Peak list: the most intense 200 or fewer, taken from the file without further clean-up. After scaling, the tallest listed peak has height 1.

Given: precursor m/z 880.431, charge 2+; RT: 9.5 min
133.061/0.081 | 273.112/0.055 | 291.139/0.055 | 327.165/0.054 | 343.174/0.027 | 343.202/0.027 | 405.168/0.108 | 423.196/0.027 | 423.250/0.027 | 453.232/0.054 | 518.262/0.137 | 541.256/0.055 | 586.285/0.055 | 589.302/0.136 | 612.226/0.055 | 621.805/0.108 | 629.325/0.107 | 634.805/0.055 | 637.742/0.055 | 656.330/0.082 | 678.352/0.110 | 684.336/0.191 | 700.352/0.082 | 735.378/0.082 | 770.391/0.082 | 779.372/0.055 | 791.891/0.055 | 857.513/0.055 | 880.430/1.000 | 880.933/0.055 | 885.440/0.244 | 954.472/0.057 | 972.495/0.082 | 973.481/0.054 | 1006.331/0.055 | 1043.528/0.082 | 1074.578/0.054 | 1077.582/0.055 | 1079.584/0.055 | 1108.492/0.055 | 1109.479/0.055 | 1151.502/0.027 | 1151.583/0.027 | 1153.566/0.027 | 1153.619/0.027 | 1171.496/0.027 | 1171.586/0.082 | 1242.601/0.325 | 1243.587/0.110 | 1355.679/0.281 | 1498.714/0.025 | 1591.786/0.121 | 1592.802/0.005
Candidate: KVDQSAANASAGAAINSAN, 0.99
Theoretical neutral mass: 1758.8497 Da; Explained intensity: 66%; Cleavages seen: 10 of 18; Precursor neutral mass: 1758.847 Da; Residues the ladder does not order: K1-D3, Q4-A6, N8-A9, S10-A11, G12-A13, S17-A18
Ion assignments: y1+ (133.061), b3+ (343.202), y4+ (405.168), y5+ (518.262), b5-NH3+ (541.256), b13++ (586.285), y6+ (589.302), b14++ (621.805), b6+ (629.325), b15++ (678.352), b7+ (700.352), b16++ (735.378), y9-H2O+ (770.391), precursor++ (880.430), precursor++ iso1 (880.933), b9+ (885.440), b10-H2O+ (954.472), b11+ (1043.528), b13-H2O+ (1153.566), b13+ (1171.586), b14+ (1242.601), b15+ (1355.679)

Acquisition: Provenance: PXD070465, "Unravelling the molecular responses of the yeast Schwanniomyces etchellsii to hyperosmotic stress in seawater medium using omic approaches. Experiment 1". Experimental condition: organism: Schwanniomyces etchellsii; strain: CECT 11406; material: yeast cells. Proteins were cut into peptides with trypsin. What were the spectra measured on? TripleTOF 6600+.